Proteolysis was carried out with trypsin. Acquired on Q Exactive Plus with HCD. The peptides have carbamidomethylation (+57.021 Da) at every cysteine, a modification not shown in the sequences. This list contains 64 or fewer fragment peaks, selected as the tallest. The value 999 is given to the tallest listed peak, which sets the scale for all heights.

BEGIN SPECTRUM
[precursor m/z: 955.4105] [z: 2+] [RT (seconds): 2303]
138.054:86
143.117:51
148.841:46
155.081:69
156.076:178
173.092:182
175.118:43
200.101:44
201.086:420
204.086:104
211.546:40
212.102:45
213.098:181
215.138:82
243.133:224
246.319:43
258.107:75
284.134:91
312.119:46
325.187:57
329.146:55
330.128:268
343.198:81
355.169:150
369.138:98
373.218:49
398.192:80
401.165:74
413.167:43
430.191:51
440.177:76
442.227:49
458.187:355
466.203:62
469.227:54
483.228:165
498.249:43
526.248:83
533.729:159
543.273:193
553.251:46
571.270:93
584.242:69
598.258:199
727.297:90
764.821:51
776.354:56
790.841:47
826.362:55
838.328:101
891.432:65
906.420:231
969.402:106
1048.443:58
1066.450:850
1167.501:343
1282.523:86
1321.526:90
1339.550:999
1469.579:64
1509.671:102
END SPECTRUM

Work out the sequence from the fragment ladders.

For the precursor at m/z 955.4105 in charge state 2+, the neutral mass is 1908.806 Da.

y ions read from the C-terminal end; the starting point is water plus a proton (19.018):
y1 156.076: +137.058 = H
y2 213.098: +57.022 = G
y3 284.134: +71.036 = A
y4 355.169: +71.035 = A
y5 483.228: +128.059 = Q
y6 598.258: +115.030 = D
y7 727.297: +129.039 = E
y9 969.402: +242.105 = a gap (could be N + Q, in either order)
y10 1066.450: +97.048 = P
y11 1167.501: +101.051 = T
y12 1282.523: +115.022 = D
y13 1339.550: +57.027 = G
Last y ion to whole peptide (MH+): 570.26 = a gap, left open

b series, read from the N-terminus, starting from a proton (1.007):
b2 201.086: +200.079 = a gap (could be A + E, in either order)
b3 330.128: +129.042 = E
b4 401.165: +71.037 = A
b5 458.187: +57.022 = G
b6 571.270: +113.083 = L/I

Reading, N- to C-terminus: <200.079>EAGLGDTP<242.105>EDQAAGH (unresolved stretches are given as masses). Read L as L or I.

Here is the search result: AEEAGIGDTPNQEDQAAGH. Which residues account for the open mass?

AE weighs 200.080, for the gap of 200.079.
NQ weighs 242.102, for the gap of 242.105.
The whole peptide comes to 1908.809 Da, against 1908.806 measured.

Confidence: very high, 99%
Peak labels: y1 (156.08), a2 (173.09), QA internal (200.10), b2 (201.09), PN internal (212.10), y2 (213.10), QE internal (258.11), y3 (284.13), b3-H2O (312.12), b3 (330.13), y4 (355.17), b4 (401.17), a5 (430.19), b5-H2O (440.18), b5 (458.19), y5-NH3 (466.20), y5 (483.23), y10++ (533.73), a6 (543.27), b6 (571.27), y6 (598.26), y7 (727.30), y16++ (790.84), b9-H2O (826.36), y8-NH3 (838.33), y9 (969.40), y10-H2O (1048.44), y10 (1066.45), y11 (1167.50), y12 (1282.52), y13-H2O (1321.53), y13 (1339.55)